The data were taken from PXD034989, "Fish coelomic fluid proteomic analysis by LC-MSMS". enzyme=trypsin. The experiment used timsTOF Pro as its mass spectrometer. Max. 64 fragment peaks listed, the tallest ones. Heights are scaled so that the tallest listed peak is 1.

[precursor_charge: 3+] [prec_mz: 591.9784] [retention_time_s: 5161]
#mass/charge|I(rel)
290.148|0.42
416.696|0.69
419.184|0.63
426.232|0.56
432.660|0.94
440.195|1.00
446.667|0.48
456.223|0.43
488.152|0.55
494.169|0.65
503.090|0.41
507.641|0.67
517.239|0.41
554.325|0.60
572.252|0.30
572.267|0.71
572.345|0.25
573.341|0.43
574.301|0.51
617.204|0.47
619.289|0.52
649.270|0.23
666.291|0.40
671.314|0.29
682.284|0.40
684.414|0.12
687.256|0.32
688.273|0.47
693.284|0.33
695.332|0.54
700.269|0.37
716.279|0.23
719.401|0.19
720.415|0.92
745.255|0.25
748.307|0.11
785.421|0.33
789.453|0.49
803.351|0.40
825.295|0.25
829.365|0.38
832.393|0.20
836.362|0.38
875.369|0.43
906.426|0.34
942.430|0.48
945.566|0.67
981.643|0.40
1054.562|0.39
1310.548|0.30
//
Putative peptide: INM(+15.99)FSGYLLFPINTK 0.90
PTMs: oxidation on M3
Elemental formula: C84H128N18O22S
Calculated monoisotopic mass: 1772.9171 Da
Precursor mass error: -2.1 ppm
Intensity explained: 14%
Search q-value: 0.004
Precursor neutral mass: 1772.913 Da
Residues the ladder does not order: I1-G6, P11-K15
Explained peaks: 554.325 is y5-H2O+ | 572.345 is y5+ | 649.270 is b6-NH3+ | 666.291 is b6+ | 719.401 is y6+ | 829.365 is b7+ | 942.430 is b8+ | 945.566 is y8+